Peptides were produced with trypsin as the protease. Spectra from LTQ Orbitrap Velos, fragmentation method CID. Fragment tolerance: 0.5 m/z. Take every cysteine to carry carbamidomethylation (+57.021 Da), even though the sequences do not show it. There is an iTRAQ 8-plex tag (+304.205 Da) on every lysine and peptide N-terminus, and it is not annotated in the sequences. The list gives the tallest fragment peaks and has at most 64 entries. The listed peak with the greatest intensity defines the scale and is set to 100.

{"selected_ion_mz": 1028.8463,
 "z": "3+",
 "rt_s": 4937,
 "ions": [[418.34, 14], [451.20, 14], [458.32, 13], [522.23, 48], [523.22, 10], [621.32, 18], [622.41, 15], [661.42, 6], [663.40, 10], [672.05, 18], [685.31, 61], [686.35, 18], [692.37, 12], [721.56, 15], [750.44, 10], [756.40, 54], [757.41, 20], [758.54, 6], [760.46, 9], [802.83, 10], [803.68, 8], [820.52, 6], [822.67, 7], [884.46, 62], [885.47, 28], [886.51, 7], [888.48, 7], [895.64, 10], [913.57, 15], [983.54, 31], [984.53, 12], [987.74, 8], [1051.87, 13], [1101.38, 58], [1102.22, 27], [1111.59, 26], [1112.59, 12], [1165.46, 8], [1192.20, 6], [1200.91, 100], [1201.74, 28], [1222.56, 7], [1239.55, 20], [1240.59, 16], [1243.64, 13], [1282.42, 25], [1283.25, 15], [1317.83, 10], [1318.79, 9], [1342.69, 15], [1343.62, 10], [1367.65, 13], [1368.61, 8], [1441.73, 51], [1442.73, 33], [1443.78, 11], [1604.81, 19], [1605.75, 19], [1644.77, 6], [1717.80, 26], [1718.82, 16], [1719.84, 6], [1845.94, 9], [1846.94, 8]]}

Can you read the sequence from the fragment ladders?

For precursor m/z 1028.8463 and charge 3+: neutral mass 3083.517 Da.

The y series is read from the C-terminus and starts from water plus a proton (19.018):
y(n) 451.20: +432.18 = a mass that would fit K(+304.21)
y(n) 522.23: +71.03 = A
y(n) 685.31: +163.08 = Y
y(n) 756.40: +71.09 = A
y(n) 884.46: +128.06 = Q
y(n) 983.54: +99.08 = V
y(n) 1111.59: +128.05 = Q
y(n) 1239.55: +127.96 = Q
y(n) 1367.65: +128.10 = Q
From the final y ion to the full peptide (MH+): 1716.87 = a gap that this step does not resolve

Reading the b ions from the N-terminus, with a proton (1.007) as the start:
b1 418.34: +417.33 = L/I with the terminal +304.21
b(n) 663.40: +245.06 = perhaps M + N (order unknown)
b(n) 750.44: +87.04 = S
b(n) 913.57: +163.13 = Y
b(n) 1243.64: +330.07 = a gap that this step does not resolve
b(n) 1342.69: +99.05 = V
b(n) 1441.73: +99.04 = V
b(n) 1604.81: +163.08 = Y
b(n) 1717.80: +112.99 = L/I
b(n) 1845.94: +128.14 = Q

Putting the steps together: L[245.06]SY[330.07]VVYLQQQVQAYA[432.18]. This is not a full sequence. L = Leu or Ile.

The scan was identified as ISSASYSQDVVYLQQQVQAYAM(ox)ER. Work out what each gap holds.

245.06: SSA, 245.101 by calculation
330.07: SQD, 330.118 by calculation
432.18: M(ox)ER, 432.179 by calculation
The peptide's calculated mass is 3083.518 Da.

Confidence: firm
Annotation:
418.34	b1
451.20	y3
522.23	y4
523.22	y4 isotope
663.40	b4
672.05	b10++
685.31	y5
686.35	y5 isotope
721.56	b11++
750.44	b5
756.40	y6
757.41	y6 isotope
802.83	b12++
822.67	y13++
884.46	y7
885.47	y7 isotope
895.64	b6-H2O
913.57	b6
983.54	y8
984.53	y8 isotope
987.74	b15++
1051.87	b16++
1101.38	b17++
1111.59	y9
1112.59	y9 isotope
1165.46	b18++
1200.91	b19++
1222.56	y10-NH3
1239.55	y10
1240.59	y10 isotope
1243.64	b9
1282.42	b20++
1317.83	b21++
1342.69	b10
1343.62	b10 isotope
1367.65	y11
1368.61	y11 isotope
1441.73	b11
1442.73	b11 isotope
1604.81	b12
1605.75	b12 isotope
1717.80	b13
1718.82	b13 isotope
1845.94	b14
1846.94	b14 isotope